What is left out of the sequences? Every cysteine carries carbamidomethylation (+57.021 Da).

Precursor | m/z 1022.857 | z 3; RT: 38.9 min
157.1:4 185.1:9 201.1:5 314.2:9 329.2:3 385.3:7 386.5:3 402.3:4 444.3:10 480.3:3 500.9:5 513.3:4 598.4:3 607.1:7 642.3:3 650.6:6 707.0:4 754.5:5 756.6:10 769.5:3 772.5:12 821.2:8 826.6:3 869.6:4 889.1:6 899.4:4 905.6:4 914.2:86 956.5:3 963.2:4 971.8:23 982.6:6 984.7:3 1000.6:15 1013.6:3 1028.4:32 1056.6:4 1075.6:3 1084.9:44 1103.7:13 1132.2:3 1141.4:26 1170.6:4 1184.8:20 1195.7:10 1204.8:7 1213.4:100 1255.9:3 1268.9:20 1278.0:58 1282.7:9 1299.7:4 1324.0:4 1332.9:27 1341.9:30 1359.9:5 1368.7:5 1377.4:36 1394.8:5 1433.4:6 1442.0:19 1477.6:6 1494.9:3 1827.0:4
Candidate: LAEAQEGSILLDGEEVLSPDLDVNDLRR (secure, 99%)
Mods: none
Molecular formula: C130H216N36O49
Backbone bonds with an ion: 19 of 27
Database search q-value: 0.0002
Neutral mass: 3065.549 Da
Explained peaks:
* 185.1 = b2
* 314.2 = b3
* 385.3 = b4
* 444.3 = y3
* 500.9 = y8^2+
* 513.3 = b5
* 607.1 = y10^2+
* 642.3 = b6
* 707.0 = y12^2+
* 754.5 = y6-H2O
* 756.6 = y13^2+
* 772.5 = y6
* 821.2 = y14^2+
* 869.6 = y7-H2O
* 899.4 = b9
* 914.2 = y16^2+
* 971.8 = y17^2+
* 982.6 = y8-H2O
* 1000.6 = y8
* 1028.4 = y18^2+
* 1075.6 = y19-H2O^2+
* 1084.9 = y19^2+
* 1132.2 = y20-H2O^2+
* 1141.4 = y20^2+
* 1184.8 = y21^2+
* 1195.7 = y10-NH3
* 1213.4 = y22^2+
* 1268.9 = y23-H2O^2+
* 1278.0 = y23^2+
* 1282.7 = y11-NH3
* 1299.7 = y11
* 1332.9 = y24-H2O^2+
* 1341.9 = y24^2+
* 1377.4 = y25^2+
* 1394.8 = y12-H2O
* 1442.0 = y26^2+
* 1494.9 = y13-NH3
* 1827.0 = y16

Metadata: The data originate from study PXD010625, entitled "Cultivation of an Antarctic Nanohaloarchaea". Cell pellet bead-beaten in RIPA buffer; proteins separated on 3-8% Tris-acetate gel, silver-stained, sliced by size range, reduced, alkylated, trypsin-digested in gel; nanoLC-MS/MS on Orbitrap Fusion Lumos. Sample details: run type: fraction series; organism: Candidatus Nanohaloarchaeum antarcticus with Halorubrum lacusprofundi (enrichment co-culture); material: cells (whole cell protein extract); extract: SDS-PAGE gel slice, in-gel trypsin digest; fraction: gel slice below 52 kDa. The digest was prepared with trypsin. For these measurements the instrument was Orbitrap Fusion Lumos. Expect fragment mass errors of up to 0.5 m/z.